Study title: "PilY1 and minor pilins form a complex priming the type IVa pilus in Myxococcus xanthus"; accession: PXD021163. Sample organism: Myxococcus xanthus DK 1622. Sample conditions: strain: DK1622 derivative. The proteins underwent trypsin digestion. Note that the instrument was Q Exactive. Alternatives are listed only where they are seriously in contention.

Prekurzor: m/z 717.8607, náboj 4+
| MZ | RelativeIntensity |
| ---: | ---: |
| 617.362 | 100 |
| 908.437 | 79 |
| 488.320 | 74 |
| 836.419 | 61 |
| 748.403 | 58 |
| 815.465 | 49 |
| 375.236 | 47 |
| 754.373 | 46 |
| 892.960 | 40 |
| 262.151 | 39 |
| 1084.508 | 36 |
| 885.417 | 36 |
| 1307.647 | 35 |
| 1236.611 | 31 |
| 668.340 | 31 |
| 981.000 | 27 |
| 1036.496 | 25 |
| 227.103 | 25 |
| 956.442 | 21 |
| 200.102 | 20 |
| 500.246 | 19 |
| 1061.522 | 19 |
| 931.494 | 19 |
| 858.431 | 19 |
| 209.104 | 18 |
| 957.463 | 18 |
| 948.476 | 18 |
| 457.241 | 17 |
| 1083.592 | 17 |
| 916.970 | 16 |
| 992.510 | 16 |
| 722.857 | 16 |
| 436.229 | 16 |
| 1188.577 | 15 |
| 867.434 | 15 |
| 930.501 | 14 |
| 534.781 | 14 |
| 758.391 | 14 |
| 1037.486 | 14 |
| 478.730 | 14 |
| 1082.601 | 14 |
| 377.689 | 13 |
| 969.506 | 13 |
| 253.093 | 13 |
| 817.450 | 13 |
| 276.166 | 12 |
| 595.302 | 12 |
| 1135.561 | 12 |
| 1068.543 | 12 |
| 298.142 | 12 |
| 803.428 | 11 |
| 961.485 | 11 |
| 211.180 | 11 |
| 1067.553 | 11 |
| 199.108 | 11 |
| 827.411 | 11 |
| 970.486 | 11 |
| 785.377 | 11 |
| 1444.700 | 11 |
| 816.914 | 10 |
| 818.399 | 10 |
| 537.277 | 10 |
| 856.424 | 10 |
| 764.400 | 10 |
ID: VKDNPEAMAQLGVAHATVQC[Carbamidomethyl]MELLSR
Posterior probability: 0.99
Modified residues: carbamidomethylation on C20
Formula: C120H202N36O39S3
Matched intensity: 70%
Protein: Methylenetetrahydrofolate reductase (metF, Q1D7X5)
Location: 238-263
Protein's organism: Myxococcus xanthus
Residues whose order the peaks leave open: V1-N4, P5-A7, G12-A14, S25-R26
Marked peaks: 199.108 [int PE-CO], 200.102 [int AQ], 209.104 [int AH], 227.103 [int PE], 262.151 [y2], 298.142 [int PEA], 375.236 [y3], 377.689 [b7 2+], 457.241 [b4], 478.730 [b9 2+], 488.320 [y4], 617.362 [y5], 668.340 [b13-H2O 2+], 722.857 [y12 2+], 748.403 [y6], 754.373 [b7], 816.914 [b16 2+], 827.411 [y15-H2O 2+], 836.419 [y15 2+], 858.431 [b17-H2O 2+], 867.434 [b17 2+], 885.417 [b8], 892.960 [y16 2+], 908.437 [y7], 916.970 [b18 2+], 948.476 [y17-NH3 2+], 981.000 [b19 2+], 992.510 [y18 2+], 1036.496 [y8], 1084.508 [b10], 1135.561 [y9], 1236.611 [y10], 1307.647 [y11], 1444.700 [y12]